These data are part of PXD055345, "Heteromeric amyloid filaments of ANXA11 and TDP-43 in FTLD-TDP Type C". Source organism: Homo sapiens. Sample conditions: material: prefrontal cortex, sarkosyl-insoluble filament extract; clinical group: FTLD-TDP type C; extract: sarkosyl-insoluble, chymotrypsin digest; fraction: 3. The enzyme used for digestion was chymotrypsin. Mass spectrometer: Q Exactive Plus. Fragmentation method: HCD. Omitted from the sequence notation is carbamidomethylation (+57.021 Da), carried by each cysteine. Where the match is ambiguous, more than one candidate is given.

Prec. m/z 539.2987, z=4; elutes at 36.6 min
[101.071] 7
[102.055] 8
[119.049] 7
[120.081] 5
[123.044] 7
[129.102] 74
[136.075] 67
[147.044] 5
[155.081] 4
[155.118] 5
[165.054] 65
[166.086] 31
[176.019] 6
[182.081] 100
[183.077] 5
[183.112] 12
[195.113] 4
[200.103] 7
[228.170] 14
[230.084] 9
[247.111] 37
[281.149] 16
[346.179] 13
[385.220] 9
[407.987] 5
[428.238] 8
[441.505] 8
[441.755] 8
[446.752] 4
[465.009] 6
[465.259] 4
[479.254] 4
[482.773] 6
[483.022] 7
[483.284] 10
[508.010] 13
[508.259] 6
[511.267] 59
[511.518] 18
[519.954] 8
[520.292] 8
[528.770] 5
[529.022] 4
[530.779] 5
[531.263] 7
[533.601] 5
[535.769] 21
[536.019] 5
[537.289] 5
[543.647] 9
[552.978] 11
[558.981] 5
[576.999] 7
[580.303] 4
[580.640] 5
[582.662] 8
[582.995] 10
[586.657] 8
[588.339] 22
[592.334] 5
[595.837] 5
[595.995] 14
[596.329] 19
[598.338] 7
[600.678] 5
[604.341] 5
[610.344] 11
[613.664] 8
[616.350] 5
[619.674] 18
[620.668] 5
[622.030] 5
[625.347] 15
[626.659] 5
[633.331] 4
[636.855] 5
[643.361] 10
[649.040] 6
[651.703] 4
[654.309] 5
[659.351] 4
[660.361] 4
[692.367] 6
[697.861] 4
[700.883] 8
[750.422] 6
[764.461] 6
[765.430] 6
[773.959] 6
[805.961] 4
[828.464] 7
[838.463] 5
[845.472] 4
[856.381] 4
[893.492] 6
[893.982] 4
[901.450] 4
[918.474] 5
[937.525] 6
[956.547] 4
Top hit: VM(+15.99)VKPGSIKPHQKVEAQVY, high, 99%
Modified residues: oxidation on M2
Formula: C97H160N26O27S
Monoisotopic mass: 2153.1667 Da
Mass error: -0.5 ppm
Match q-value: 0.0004
Organism: Homo sapiens
Residues the ladder does not order: V1-M2, K4-I8, K9-H11, Q12-E15
Marked peaks:
mz,ion
182.081,y(1)
281.149,y(2)
247.111,b(2)
346.179,b(3)
828.464,b(8)
595.837,b(11)^2
558.981,b(15)^3
582.662,b(16)^3
937.525,b(17)^2
625.347,b(17)^3
183.112,b(2)-CH4SO
764.461,b(8)-CH4SO
101.071,imm(Q)
102.055,imm(E)
136.075,imm(Y)
582.995,b(16)^3+i